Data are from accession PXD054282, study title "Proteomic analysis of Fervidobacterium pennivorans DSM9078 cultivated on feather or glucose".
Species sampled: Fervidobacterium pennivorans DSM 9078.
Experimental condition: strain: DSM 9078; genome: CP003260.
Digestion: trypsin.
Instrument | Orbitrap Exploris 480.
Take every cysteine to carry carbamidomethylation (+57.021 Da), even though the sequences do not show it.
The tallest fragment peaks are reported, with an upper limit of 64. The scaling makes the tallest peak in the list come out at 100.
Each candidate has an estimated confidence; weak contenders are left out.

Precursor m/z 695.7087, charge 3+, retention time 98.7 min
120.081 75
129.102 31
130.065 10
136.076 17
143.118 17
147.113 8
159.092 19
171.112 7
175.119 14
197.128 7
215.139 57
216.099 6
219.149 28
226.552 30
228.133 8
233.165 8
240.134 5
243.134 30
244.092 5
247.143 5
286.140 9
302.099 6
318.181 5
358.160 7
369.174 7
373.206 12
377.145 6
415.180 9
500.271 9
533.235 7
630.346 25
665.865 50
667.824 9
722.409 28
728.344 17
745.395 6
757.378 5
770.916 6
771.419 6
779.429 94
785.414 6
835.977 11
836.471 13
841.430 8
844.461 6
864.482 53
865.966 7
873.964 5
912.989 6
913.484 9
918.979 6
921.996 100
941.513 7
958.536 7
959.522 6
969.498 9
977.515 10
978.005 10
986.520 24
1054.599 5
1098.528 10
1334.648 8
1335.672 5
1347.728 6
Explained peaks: 175.119 (y1), 958.536 (y9), 630.346 (y12++), 665.865 (y13++), 722.409 (y14++), 779.429 (y15++), 835.977 (y16++), 864.482 (y17++), 921.996 (y18++), 986.520 (y19++), 243.134 (b2), 358.160 (b3), 415.180 (b4), 941.513 (y9-NH3), 1054.599 (y10-NH3), 770.916 (y15-NH3++), 912.989 (y18-H2O++), 913.484 (y18-NH3++), 977.515 (y19-H2O++), 978.005 (y19-NH3++), 215.139 (a2), 143.118 (int GI-CO), 171.112 (int GI), 228.133 (int IN), 286.140 (int DGI), 302.099 (int EDG), 771.419 (y15-NH3++ 13C), 836.471 (y16++ 13C)
Proposed peptide: LEDGINLAGMLGTIGEIGRR
P(correct): 99%
Molecular formula: C88H153N27O29S | Calculated monoisotopic mass: 2084.1048 Da | Protein: Family 31 glycosyl hydrolase, alpha-glucosidase (Ferpe_1831, H9UED9) | Residues: 349-368 | Order not shown by the fragments: G9-L11, G12-R19